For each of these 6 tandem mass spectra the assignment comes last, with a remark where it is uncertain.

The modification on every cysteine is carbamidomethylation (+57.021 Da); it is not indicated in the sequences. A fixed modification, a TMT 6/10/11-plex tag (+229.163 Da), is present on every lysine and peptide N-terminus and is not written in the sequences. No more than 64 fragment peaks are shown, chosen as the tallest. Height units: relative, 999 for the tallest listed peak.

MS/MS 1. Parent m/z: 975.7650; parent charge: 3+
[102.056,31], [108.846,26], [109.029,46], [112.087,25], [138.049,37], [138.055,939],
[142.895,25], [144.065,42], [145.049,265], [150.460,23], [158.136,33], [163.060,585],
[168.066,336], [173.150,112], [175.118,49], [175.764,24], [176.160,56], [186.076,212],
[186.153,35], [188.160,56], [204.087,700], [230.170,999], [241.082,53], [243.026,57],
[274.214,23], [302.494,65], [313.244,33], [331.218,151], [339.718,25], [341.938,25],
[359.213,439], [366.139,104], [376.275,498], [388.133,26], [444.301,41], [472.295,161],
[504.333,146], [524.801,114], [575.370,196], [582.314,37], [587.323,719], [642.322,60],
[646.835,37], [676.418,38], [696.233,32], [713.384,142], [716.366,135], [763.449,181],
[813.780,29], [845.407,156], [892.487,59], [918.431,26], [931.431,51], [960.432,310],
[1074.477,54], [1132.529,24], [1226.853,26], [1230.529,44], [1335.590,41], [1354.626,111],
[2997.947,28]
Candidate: none found
Neutral mass: 2924.273 Da

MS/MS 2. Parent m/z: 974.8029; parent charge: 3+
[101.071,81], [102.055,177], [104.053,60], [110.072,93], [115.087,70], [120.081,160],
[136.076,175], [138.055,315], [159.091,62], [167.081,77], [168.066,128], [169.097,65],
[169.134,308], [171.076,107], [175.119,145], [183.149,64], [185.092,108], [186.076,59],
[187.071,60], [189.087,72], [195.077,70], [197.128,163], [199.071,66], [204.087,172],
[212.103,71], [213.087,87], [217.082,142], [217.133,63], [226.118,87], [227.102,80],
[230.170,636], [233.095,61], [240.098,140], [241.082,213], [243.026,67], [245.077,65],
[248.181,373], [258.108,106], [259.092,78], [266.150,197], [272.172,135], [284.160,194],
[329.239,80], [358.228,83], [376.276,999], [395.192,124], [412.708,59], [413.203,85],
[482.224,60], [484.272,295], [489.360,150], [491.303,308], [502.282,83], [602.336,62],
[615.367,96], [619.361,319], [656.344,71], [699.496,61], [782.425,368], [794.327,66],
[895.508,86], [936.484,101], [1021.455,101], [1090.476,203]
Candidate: unassigned
Neutral mass: 2921.387 Da

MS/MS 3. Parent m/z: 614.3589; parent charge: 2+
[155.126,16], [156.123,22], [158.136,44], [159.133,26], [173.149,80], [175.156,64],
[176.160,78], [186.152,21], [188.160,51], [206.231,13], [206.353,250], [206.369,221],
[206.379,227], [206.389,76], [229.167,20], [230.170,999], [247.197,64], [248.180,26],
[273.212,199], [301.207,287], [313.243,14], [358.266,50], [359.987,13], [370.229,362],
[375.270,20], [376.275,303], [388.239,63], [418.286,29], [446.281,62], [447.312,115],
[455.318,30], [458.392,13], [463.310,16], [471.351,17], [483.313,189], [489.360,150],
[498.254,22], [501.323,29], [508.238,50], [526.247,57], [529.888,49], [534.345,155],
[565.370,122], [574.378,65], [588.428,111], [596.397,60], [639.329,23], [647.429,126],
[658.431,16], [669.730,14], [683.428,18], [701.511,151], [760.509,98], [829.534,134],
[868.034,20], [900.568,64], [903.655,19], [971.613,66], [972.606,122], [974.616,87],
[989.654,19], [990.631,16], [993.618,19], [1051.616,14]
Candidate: AS(ph)LLSAK - 0.99
Modifications: phosphorylation on S2
Matched intensity: 54%
Taxon: Homo sapiens
Neutral mass: 1226.703 Da
Residues whose order the peaks leave open: none
Labelled peaks: whole tag (230.17), b2-H3PO4+ (370.23), y1+ (376.28), b1+ (301.21), a1+ (273.21), b3-H3PO4+ (483.31), y3+ (534.35), y6-H3PO4+ (829.53), y4+ (647.43), precursor-H3PO4++ (565.37), y2+ (447.31), y5+ (760.51), b4-H3PO4+ (596.40), y1-H2O+ (358.27), b5-H3PO4+ (683.43)

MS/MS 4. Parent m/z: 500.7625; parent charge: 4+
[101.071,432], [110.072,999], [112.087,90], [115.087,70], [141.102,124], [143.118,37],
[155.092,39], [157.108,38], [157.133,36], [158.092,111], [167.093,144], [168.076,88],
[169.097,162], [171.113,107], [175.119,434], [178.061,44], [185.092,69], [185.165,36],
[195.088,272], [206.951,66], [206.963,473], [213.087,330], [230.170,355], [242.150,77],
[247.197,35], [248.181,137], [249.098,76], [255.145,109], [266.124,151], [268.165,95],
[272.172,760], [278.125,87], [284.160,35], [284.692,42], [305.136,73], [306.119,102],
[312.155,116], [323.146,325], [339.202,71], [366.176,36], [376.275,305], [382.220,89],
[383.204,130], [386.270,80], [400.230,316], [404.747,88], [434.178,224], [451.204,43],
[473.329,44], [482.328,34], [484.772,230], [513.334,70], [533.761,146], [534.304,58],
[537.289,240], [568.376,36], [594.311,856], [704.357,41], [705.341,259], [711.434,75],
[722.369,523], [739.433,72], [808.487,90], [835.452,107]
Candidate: RLS(ph)TSPDVIQGHQPR - 0.70 / RLSTS(ph)PDVIQGHQPR - 0.25 / RLST(ph)SPDVIQGHQPR - 0.05
Positional isomers that this scan does not fully resolve.
Taxon: Homo sapiens
Neutral mass: 1999.021 Da
Labelled peaks for the first candidate: imm H (110.07), y5+ (594.31), y2+ (272.17), y6+ (722.37), y1+ (175.12), imm Q (101.07), whole tag (230.17), internal PD (213.09), internal QGH (323.15), y3+ (400.23), internal GH (195.09), y6-NH3+ (705.34), y4+ (537.29), b7-H3PO4++ (484.77), internal HQ (266.12), b7++ (533.76), internal GH-CO (167.09), y3-NH3+ (383.20), internal PDV (312.16), y1-NH3+ (158.09), y2-NH3+ (255.15), y7+ (835.45), imm R-NH3 (112.09), y3-H2O+ (382.22), b1+ (386.27), internal IQ (242.15), internal SP (185.09), b8-H3PO4++ (534.30), internal QGHQ (451.20), b3-H3PO4++ (284.69), y1-H2O+ (157.11), b3-H3PO4+ (568.38), b2-NH3+ (482.33)

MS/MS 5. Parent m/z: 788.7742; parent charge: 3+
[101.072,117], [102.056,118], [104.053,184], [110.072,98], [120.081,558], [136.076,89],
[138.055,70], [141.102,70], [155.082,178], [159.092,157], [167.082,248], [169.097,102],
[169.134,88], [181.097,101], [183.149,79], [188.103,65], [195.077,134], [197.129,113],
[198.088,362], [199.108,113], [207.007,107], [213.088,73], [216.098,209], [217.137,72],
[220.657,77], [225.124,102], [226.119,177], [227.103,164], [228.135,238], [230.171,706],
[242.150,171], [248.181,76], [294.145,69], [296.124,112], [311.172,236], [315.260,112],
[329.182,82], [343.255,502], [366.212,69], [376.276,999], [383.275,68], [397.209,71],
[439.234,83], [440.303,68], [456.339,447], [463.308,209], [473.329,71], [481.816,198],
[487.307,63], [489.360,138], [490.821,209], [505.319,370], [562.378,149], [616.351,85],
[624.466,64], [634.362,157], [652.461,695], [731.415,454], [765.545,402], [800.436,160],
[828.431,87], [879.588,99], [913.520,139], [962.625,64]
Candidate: none found
Neutral mass: 2363.301 Da

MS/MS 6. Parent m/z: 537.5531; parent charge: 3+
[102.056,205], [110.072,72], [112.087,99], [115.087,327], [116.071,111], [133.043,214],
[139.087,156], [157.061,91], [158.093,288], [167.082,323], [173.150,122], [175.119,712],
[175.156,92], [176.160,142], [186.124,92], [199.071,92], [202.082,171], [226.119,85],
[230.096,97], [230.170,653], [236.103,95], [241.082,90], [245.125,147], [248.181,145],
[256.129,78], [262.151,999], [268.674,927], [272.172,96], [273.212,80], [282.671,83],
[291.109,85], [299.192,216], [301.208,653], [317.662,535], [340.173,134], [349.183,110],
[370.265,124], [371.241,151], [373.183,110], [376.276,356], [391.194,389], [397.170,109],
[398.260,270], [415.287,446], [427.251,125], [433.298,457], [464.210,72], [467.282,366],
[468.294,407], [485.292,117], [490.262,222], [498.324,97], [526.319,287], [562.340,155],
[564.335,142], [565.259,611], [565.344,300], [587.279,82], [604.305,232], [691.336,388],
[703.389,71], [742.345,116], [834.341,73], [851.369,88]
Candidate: S(ph)VS(ph)PCSNVESR - 0.99
Modifications: phosphorylation on S1 and phosphorylation on S3
Matched intensity: 39%
Taxon: Homo sapiens
Neutral mass: 1609.637 Da
Residues whose order the peaks leave open: V2-P4
Labelled peaks: y2+ (262.15), y1+ (175.12), whole tag (230.17), b3-H3PO4+ (565.26), y3+ (391.19), y6+ (691.34), y1-NH3+ (158.09), b2-H3PO4+ (398.26), y5+ (604.31), y4+ (490.26), imm C(cam) (133.04), imm E (102.06), y2-NH3+ (245.13), y3-H2O+ (373.18), b1+ (397.17), imm R-NH3 (112.09), y7+ (851.37), y5-NH3+ (587.28), y7-NH3+ (834.34)

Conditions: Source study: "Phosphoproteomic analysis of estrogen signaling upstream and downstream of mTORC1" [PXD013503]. This sample is of Homo sapiens origin. The study examines how estrogen signaling in breast cancer cells acts upstream and downstream of mTORC1 by comparing phosphoproteomes of cells treated with estrogen alone or with estrogen plus the mTOR inhibitor rapamycin. The samples were TMT-labelled and pooled, and each run holds all conditions mixed. Instrument of acquisition: Q Exactive.